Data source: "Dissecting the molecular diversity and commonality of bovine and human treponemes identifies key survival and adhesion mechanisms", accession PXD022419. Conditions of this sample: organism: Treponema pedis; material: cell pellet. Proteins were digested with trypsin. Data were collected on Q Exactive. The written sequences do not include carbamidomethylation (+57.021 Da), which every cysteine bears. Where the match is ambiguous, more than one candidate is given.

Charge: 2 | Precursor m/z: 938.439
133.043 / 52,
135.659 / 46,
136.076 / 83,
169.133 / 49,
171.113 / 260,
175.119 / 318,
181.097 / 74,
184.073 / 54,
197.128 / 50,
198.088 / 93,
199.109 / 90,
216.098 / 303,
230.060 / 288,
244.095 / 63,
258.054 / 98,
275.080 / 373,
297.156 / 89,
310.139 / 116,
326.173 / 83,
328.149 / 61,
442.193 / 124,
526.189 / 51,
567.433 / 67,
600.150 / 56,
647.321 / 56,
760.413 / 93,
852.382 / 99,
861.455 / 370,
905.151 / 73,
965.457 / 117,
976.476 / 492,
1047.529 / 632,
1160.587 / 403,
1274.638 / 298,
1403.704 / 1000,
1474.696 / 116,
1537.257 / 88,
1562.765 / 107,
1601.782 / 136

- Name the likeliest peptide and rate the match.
  #1 CNPTENLADTINNMIR [99%]

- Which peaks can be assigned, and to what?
  y1 at 175.119, y5 at 647.321, y6 at 760.413, y7 at 861.455, y8 at 976.476, y9 at 1047.529, y10 at 1160.587, y11 at 1274.638, y12 at 1403.704, y14 at 1601.782, b2 at 275.080, b2-NH3 at 258.054, a1 at 133.043, internal PTE-H2O at 310.139, internal PTE at 328.149, internal NPTE at 442.193

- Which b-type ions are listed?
  b2.

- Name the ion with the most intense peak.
  mz=1403.704; ion=y12; description=the last 12 residues (ENLADTINNMIR), charge 1+